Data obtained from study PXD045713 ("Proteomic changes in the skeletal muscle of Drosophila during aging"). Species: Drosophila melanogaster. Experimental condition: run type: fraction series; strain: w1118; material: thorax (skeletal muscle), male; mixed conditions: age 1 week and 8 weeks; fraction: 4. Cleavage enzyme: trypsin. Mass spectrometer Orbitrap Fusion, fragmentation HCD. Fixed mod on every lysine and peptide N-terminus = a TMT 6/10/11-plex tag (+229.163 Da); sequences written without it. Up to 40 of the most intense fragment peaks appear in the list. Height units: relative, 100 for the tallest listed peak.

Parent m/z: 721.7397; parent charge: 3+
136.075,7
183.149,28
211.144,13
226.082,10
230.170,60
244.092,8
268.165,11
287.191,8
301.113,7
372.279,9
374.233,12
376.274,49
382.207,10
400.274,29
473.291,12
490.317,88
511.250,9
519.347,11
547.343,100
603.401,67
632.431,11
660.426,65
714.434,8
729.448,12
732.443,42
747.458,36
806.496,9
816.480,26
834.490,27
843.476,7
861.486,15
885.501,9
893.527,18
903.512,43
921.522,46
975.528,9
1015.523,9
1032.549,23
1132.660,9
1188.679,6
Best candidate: GLFISSSPLGNEELNK, 0.99
PTMs: only the fixed ones | Cleavages seen: 14 of 15 | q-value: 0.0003 | Species: Drosophila melanogaster | Order taken from the database: P8-L9
Fragment matches:
- b(3), 547.343
- y(2), 490.317
- y(3), 603.401
- b(4), 660.426
- whole tag, 230.170
- y(1), 376.274
- b(7), 921.522
- b(7)-18, 903.512
- y(4), 732.443
- b(5), 747.458
- b(2), 400.274
- PL-28 internal, 183.149
- b(6), 834.490
- b(6)-18, 816.480
- y(7), 1032.549
- a(7), 893.527
- y(5), 861.486
- PL internal, 211.144
- b(5)-18, 729.448
- y(2)-17, 473.291
- a(3), 519.347
- a(4), 632.431
- PLG internal, 268.165
- NE-18 internal, 226.082
- PLGN internal, 382.207
- PLGNE internal, 511.250
- a(6), 806.496
- y(7)-17, 1015.523
- a(2), 372.279
- y(6), 975.528
- NE internal, 244.092
- b(1), 287.191
- y(4)-18, 714.434
- y(5)-18, 843.476
- GNE internal, 301.113
- b(10), 1188.679